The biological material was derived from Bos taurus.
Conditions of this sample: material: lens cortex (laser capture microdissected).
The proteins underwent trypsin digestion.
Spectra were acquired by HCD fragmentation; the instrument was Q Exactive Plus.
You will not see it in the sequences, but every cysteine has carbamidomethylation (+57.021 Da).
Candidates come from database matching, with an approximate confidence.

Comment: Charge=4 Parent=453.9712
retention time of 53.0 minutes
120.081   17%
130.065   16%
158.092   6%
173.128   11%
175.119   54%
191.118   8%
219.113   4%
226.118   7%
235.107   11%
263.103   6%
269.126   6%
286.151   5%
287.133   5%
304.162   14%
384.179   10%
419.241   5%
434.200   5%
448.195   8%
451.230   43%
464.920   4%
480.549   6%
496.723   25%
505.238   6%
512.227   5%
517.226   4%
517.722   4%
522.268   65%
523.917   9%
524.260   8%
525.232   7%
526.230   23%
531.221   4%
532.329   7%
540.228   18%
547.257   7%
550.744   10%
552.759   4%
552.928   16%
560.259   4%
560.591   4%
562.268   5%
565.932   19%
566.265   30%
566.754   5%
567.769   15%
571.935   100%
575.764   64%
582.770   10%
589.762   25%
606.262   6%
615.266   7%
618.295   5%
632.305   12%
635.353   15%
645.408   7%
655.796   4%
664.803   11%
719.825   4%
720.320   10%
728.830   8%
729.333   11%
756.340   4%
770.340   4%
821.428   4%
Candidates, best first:
1. VGSIQVESGPWLAFER + a calcium ion in place of two protons (+37.947 Da) (site open) 0.90
Protein: Beta-crystallin B3 (CRYBB3, P19141)
Residues: 56-71
Fragment annotation:
m/z 120.08: imm. F
m/z 158.09: y_1-NH3
m/z 175.12: y_1
m/z 226.12: y_3^2
m/z 286.15: y_2-H2O
m/z 287.13: y_2-NH3
m/z 304.16: y_2
m/z 434.20: y_3-NH3
m/z 451.23: y_3
m/z 505.24: y_4-NH3
m/z 522.27: y_4
m/z 606.26: y_10-H2O^2
m/z 615.27: y_10^2
m/z 635.35: y_5
m/z 655.80: y_11-H2O^2
m/z 664.80: y_11^2
m/z 719.83: y_12-H2O^2
m/z 720.32: y_12-NH3^2
m/z 728.83: y_12^2
m/z 729.33: y_12^2+i
m/z 821.43: y_6